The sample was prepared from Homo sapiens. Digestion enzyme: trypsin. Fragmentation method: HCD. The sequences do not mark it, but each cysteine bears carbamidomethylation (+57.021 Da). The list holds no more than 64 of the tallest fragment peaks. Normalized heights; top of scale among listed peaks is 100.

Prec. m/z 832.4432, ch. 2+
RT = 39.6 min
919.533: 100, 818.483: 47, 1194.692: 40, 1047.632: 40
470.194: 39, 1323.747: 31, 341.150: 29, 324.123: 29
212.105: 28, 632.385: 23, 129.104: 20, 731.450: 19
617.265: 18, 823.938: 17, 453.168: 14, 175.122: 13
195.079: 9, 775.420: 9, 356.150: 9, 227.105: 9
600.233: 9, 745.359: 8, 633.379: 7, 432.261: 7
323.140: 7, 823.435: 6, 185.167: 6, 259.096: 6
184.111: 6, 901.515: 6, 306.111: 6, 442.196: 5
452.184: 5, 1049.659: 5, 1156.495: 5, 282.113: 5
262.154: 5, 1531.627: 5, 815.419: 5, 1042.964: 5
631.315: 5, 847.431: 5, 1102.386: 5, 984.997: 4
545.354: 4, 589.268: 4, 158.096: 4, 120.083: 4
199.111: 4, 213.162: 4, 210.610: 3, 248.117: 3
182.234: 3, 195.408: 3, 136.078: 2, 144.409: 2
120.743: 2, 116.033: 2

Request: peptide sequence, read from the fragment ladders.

Since the precursor at m/z 832.4432 has charge 2+, its neutral mass is 1662.872 Da.

y ions read from the C-terminal end; the starting point is water plus a proton (19.018):
y1 175.122: +156.104 = R
y2 262.154: +87.032 = S
y4 432.261: +170.107 = a gap consistent with A + V, or G + L/I
y6 632.385: +200.124 = a gap consistent with L/I + S, or T + V
y7 731.450: +99.065 = V
y8 818.483: +87.033 = S
y9 919.533: +101.050 = T
y10 1047.632: +128.099 = K
y11 1194.692: +147.060 = F
y12 1323.747: +129.055 = E
Final y -> MH+: 340.13 = a gap of unknown composition

Starting from a proton (1.007), the b series reads from the N-terminus:
b2 212.105: +211.098 = a gap consistent with N + P
b3 341.150: +129.045 = E
b4 470.194: +129.044 = E
b5 617.265: +147.071 = F
b6 745.359: +128.094 = K

Combined: (211.098 Da)EEFKTSV(200.124 Da)(170.107 Da)SR. These steps give only the mass of each gap.

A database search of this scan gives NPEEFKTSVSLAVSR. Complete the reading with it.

211.098: NP, 211.096 by calculation
200.124: SL, 200.116 by calculation
170.107: AV, 170.106 by calculation
Total: 1662.858 Da calculated, 1662.872 Da from the precursor.

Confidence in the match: 99%
Annotation:
120.083  Imm-F
158.096  y1-NH3
175.122  y1
184.111  a2
195.079  b2-NH3
199.111  int PE-CO
212.105  b2
227.105  int PE
259.096  int EE
262.154  y2
323.140  b3-H2O
324.123  b3-NH3
341.150  b3
356.150  int PEE
432.261  y4
442.196  a4
452.184  b4-H2O
453.168  b4-NH3
470.194  b4
589.268  a5
600.233  b5-NH3
617.265  b5
631.315  int PEEFK
632.385  y6
731.450  y7
745.359  b6
775.420  y14++
818.483  y8
823.435  precursor-H2O++
823.938  precursor-NH3++
901.515  y9-H2O
919.533  y9
1047.632  y10
1194.692  y11
1323.747  y12